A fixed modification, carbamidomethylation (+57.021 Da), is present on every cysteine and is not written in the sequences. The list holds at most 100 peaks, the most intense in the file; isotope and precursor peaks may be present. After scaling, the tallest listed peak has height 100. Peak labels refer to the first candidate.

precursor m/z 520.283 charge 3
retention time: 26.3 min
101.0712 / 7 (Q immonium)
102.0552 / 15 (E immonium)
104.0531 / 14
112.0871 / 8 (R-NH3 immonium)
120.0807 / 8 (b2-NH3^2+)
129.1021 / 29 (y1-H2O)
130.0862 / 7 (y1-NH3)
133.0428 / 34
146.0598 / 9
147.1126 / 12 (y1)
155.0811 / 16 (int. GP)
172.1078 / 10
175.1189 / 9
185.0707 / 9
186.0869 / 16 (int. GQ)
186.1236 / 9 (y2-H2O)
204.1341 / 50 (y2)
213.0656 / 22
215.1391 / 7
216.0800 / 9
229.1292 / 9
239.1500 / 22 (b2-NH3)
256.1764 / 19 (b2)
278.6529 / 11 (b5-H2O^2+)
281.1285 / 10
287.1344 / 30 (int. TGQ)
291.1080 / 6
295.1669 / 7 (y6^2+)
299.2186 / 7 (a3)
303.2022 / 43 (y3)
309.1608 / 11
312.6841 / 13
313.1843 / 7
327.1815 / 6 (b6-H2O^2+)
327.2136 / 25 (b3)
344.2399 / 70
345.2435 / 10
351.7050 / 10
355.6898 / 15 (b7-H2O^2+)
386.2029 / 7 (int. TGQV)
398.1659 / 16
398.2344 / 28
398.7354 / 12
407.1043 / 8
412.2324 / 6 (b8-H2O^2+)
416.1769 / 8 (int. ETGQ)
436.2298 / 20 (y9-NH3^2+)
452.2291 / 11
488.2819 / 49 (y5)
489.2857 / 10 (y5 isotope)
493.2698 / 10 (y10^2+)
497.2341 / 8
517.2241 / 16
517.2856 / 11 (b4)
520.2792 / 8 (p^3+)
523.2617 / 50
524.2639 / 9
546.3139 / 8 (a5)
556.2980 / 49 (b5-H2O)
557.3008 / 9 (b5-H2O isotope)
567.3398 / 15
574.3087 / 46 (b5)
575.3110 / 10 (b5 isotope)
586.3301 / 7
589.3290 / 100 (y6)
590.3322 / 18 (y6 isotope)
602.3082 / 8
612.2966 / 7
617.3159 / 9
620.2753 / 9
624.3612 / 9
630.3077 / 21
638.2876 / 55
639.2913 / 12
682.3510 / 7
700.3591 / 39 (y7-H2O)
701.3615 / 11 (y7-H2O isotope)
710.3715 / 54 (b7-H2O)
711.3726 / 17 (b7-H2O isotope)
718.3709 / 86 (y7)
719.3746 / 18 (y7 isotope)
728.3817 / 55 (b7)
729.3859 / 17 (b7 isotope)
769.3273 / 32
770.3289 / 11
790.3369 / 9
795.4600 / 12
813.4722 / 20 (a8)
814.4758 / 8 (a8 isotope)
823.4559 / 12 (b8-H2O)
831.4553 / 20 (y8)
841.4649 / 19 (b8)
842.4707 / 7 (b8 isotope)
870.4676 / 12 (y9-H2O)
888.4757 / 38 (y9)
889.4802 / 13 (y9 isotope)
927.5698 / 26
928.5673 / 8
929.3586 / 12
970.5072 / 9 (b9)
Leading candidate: VRAW[+3.9949]GPGLETGQVGK
Estimated probability: 90%
Mods: oxidation to kynurenine on W4
Elemental formula: C68H111N21O21
Monoisotopic mass: 1557.8263 Da
Explained intensity: 63%
Source protein: Filamin-C (FLNC, Q14315)
Stretches of unproven order: V1-R2, G11-Q12

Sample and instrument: The sample was prepared from Homo sapiens. Recorded for this sample: material: right atrium biopsy; clinical group: mitral valve regurgitation; fraction: 9. Digest: trypsin. Setup: Q Exactive, HCD.